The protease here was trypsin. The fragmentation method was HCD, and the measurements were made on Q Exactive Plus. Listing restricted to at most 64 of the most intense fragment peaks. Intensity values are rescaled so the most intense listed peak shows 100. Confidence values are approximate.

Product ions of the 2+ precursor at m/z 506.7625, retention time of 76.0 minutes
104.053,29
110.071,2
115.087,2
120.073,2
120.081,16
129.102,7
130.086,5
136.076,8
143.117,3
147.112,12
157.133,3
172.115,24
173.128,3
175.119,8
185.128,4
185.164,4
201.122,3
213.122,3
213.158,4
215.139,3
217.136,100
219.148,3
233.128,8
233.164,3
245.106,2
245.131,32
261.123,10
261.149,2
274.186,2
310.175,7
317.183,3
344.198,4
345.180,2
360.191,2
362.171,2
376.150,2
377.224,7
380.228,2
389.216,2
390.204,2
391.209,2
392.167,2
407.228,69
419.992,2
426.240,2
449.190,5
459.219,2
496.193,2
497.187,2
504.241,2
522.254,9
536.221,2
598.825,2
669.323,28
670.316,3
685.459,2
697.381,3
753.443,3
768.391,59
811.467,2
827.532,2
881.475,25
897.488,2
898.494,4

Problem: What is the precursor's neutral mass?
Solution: 1011.510 Da = 2 × (m/z − 1.00728).

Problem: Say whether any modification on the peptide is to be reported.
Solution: The answer is no.

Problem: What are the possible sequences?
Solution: MLVFDPYK
Assignment confidence: very strong, 99%

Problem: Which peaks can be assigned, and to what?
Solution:
104.05: immonium M
120.08: immonium F
129.10: y1-H2O
130.09: y1-NH3
136.08: immonium Y
147.11: y1
185.16: internal-LV-CO
213.16: internal-LV
217.14: a2
233.13: internal-PY-CO
245.13: b2
261.12: internal-PY
310.18: y2
344.20: b3
362.17: internal-VFD
376.15: internal-DPY
389.22: y3-H2O
390.20: y3-NH3
407.23: y3
504.24: y4-H2O
522.25: y4
669.32: y5
768.39: y6
881.48: y7

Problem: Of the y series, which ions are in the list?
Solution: y1, y2, y3, y4, y5, y6 and y7.

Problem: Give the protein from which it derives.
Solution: Mitogen-activated protein kinase (AXG93_4773s1190, A0A176WLN0), residues 307 to 314.

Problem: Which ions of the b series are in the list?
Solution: b2 and b3.